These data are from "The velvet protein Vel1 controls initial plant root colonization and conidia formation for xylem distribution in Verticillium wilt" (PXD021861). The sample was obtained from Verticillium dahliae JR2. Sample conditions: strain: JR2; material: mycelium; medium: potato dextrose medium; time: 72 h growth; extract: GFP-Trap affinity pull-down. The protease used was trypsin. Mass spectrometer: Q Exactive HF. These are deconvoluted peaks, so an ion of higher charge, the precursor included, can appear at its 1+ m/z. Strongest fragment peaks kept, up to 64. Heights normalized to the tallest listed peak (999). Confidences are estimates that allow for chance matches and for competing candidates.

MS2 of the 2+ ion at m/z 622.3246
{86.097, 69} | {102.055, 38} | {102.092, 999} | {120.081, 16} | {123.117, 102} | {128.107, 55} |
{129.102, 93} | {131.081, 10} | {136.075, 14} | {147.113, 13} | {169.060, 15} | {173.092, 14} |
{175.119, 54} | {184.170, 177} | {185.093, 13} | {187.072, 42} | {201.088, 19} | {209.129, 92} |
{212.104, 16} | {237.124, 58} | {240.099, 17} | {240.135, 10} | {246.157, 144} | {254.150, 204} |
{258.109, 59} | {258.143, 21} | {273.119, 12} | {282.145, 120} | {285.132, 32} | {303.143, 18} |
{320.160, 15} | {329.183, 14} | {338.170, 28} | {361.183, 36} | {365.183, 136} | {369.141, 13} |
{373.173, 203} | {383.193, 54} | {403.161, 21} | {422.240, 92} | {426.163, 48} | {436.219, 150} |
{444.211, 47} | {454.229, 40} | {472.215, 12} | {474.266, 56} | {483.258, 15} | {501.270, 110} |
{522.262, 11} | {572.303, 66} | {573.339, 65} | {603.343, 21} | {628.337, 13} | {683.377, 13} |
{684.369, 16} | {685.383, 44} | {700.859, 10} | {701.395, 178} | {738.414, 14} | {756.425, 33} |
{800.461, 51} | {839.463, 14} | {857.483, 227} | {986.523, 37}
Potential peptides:
  EGAEGVQVLDAR (prob. 90%)
Elemental formula: C51H86N16O20
Monoisotopic mass: 1242.6204 Da
Share of listed intensity explained: 26%
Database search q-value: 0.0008
From protein: Rhodanese domain-containing protein (BJF96_g711, A0A2J8CFZ1)
Residues: 212-223
Measured neutral mass: 1242.635 Da
Residues the ladder does not order: E1-G2
Peaks accounted for: 86.10 Imm-L/I, 102.06 a1, 169.06 b2-H2O, 175.12 y1, 187.07 b2, 240.10 b3-H2O, 246.16 y2, 258.11 b3, 361.18 y3, 369.14 b4-H2O, 426.16 b5-H2O, 474.27 y4, 573.34 y5, 683.38 y6-H2O, 684.37 y6-NH3, 701.40 y6, 800.46 y7, 857.48 y8, 986.52 y9